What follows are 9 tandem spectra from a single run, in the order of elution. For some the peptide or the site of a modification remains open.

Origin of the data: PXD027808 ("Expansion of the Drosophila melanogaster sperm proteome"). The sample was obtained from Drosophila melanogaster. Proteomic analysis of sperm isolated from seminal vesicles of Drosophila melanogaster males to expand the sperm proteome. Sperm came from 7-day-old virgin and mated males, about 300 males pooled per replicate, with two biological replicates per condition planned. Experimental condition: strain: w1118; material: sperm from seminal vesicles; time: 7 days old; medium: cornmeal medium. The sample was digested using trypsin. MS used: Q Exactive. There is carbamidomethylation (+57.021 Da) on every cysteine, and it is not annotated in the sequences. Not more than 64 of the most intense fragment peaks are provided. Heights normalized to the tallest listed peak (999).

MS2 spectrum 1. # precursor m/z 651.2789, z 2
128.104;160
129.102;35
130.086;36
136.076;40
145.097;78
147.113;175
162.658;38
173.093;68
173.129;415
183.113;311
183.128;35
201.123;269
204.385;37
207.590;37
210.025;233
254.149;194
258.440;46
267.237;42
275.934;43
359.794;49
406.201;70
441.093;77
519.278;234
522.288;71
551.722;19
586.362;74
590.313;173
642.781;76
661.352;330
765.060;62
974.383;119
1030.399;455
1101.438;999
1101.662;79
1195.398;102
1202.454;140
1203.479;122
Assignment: ISDGCDSCLFK, probability 0.35 / something else, probability 0.65
Peak assignments: y9 = 1101.438, a2 = 173.129, b2-H2O = 183.113, b2 = 201.123, y1 = 147.113, y1-NH3 = 130.086, y1-H2O = 129.102

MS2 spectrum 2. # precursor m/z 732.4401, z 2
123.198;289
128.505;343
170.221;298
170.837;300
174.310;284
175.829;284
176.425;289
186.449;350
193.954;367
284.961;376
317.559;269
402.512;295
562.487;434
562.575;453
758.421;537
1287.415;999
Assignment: unassigned

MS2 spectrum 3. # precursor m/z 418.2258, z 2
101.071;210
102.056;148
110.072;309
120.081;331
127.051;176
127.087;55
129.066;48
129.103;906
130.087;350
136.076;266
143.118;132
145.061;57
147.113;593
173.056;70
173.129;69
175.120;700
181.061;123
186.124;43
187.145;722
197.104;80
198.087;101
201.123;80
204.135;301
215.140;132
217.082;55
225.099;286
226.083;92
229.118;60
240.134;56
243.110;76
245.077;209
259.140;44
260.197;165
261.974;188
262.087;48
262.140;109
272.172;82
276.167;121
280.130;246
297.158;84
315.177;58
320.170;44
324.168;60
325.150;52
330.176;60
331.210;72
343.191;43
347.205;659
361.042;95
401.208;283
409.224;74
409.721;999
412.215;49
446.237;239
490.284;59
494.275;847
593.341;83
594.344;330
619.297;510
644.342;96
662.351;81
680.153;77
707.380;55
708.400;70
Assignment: QNVFATR, probability 0.99
PTMs: none; Chemical formula: C36H58N12O11; Precursor error: +2.7 ppm; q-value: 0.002; Order taken from the database: none
Peak assignments: y4 = 494.275, y1 = 175.120, y3 = 347.205, immonium F = 120.081, b2-H2O = 225.099, a1 = 101.071, y2 = 276.167, b2-NH3 = 226.083, y5 = 593.341, b2 = 243.110, p-H2O²⁺ = 409.224, b3-H2O = 324.168, y3-NH3 = 330.176, y6 = 707.380, b3-NH3 = 325.150, y2-NH3 = 259.140

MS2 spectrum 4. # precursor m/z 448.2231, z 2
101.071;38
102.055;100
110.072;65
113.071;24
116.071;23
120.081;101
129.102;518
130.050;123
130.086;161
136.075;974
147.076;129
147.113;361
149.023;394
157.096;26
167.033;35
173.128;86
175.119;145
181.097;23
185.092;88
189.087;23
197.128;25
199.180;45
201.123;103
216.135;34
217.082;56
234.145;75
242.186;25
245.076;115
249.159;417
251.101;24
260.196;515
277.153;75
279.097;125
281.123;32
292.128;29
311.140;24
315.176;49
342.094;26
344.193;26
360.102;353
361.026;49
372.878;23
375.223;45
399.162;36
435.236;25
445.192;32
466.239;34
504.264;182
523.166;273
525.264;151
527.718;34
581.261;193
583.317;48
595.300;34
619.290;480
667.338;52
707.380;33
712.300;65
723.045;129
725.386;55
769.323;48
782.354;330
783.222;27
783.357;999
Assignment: IYDEDIK, probability 0.98
PTMs: none; Chemical formula: C40H62N8O15; Precursor error: -2.0 ppm; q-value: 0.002; Order taken from the database: none
Peak assignments: immonium Y = 136.075, y1-H2O = 129.102, y2 = 260.196, y5 = 619.290, a2 = 249.159, y1 = 147.113, internal DED = 360.102, y6 = 782.354, internal YDED = 523.166, y4 = 504.264, y1-NH3 = 130.086, immonium E = 102.055, b2 = 277.153, y3 = 375.223, internal DED-H2O = 342.094, y2-H2O = 242.186

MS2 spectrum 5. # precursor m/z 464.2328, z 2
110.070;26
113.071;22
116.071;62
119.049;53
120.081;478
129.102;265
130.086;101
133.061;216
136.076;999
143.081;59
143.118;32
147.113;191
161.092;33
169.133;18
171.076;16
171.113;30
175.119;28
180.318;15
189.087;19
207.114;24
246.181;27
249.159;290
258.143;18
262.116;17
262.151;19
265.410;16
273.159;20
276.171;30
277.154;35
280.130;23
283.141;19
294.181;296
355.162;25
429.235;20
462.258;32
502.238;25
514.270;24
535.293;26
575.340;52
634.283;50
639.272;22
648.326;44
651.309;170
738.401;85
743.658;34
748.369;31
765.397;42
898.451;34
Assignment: no peptide assigned

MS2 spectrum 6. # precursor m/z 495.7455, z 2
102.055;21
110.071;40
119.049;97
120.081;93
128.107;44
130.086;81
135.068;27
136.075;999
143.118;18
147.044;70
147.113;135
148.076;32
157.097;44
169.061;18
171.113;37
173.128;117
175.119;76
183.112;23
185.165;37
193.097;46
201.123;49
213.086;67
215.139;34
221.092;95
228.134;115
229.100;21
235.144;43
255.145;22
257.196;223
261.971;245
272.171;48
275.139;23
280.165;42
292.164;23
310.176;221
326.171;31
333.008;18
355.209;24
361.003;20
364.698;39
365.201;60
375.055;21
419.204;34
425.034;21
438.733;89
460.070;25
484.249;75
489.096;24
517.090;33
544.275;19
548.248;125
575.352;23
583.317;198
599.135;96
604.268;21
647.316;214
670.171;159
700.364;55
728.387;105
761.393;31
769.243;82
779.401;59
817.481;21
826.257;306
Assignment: [Acetyl]-TSIVEM[Oxidation]PR, probability 0.75 / something else, probability 0.25
Peak assignments: y5 = 647.316, y5-CH4SO = 583.317, y4 = 548.248, y1 = 175.119, y4-CH4SO = 484.249, b2-H2O = 213.086, y2 = 272.171, y3 = 419.204, b3-H2O = 326.171, y3-CH4SO = 355.209, y2-NH3 = 255.145, immonium E = 102.055

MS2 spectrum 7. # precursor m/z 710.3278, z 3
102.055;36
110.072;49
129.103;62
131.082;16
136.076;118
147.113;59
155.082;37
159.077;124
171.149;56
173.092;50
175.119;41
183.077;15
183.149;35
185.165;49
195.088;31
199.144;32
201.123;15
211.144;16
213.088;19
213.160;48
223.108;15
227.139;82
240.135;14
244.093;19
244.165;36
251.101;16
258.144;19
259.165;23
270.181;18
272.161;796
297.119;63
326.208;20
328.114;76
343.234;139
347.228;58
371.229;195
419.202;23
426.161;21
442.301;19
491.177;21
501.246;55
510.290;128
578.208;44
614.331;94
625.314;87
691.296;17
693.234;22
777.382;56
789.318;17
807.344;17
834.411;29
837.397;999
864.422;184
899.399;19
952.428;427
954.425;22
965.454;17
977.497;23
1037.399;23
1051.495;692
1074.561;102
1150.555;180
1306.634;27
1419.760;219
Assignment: EANESVGHCAPLSYIYYR, probability 0.90
PTMs: only the fixed ones; Chemical formula: C94H137N25O30S; Precursor error: -3.2 ppm; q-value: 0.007; Order taken from the database: E1-A10
Peak assignments: y6 = 864.422, immonium Y = 136.076, y8 = 1074.561, y4 = 614.331, b3-H2O = 297.119, y5 = 777.382, y3 = 501.246, a2 = 173.092, immonium H = 110.072, y1 = 175.119, a1 = 102.055, y14-H2O²⁺ = 834.411, y7 = 977.497, b10-H2O = 1037.399, b4-H2O = 426.161, y15-NH3²⁺ = 899.399, b2-H2O = 183.077

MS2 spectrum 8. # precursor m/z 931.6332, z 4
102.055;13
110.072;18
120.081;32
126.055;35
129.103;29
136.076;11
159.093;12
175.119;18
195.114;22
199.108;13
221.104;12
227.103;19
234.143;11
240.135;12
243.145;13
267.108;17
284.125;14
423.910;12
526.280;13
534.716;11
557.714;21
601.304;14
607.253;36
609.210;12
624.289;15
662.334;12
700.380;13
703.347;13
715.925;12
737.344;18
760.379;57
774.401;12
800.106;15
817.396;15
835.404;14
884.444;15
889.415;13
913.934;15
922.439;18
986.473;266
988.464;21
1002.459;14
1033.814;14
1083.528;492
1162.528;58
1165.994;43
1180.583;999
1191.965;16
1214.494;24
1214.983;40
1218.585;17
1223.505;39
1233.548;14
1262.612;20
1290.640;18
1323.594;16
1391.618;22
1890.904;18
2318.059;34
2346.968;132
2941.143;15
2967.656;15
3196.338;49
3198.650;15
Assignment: unknown

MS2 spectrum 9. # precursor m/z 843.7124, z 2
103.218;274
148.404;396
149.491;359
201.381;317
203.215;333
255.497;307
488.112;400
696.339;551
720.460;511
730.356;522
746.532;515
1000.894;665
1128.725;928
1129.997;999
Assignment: unassigned